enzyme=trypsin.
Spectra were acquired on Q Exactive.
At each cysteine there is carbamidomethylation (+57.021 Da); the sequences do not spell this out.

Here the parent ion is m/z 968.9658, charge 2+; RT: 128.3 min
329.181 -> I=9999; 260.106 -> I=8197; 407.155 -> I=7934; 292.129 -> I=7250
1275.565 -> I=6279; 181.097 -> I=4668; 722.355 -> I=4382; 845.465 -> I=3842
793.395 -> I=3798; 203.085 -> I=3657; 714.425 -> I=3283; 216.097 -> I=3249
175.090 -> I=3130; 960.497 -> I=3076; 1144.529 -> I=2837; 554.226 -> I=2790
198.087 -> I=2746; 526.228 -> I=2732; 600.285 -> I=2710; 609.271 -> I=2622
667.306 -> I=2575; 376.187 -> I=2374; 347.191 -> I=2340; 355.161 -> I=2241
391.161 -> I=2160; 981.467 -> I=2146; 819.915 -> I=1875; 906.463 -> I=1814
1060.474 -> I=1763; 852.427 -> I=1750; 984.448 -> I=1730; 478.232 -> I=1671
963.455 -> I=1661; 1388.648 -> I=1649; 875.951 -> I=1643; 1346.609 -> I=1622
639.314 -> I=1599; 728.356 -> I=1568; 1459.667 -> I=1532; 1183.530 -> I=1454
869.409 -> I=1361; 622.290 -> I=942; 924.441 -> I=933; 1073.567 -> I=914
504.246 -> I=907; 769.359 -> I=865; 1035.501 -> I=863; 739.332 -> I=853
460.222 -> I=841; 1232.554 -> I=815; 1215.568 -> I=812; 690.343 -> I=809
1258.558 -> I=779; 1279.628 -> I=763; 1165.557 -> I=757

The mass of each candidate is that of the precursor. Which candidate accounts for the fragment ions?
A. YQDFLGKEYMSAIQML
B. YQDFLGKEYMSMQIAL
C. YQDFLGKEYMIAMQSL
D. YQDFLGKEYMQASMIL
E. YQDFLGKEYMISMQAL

The answer is C.

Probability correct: 0.99
Annotation: 175.090 int(AM-CO), 198.087 int(QS-H2O), 203.085 int(AM), 216.097 int(QS), 260.106 int(MQ), 292.129 b2, 329.181 y3-H2O, 347.191 y3, 376.187 int(DFL), 391.161 int(QDF), 407.155 b3, 460.222 y4-H2O, 478.232 y4, 504.246 int(QDFL), 526.228 a4, 554.226 b4, 639.314 a5, 667.306 b5, 793.395 y7, 852.427 b7, 963.455 b8-H2O, 981.467 b8, 1144.529 b9, 1258.558 b10-NH3, 1275.565 b10, 1388.648 b11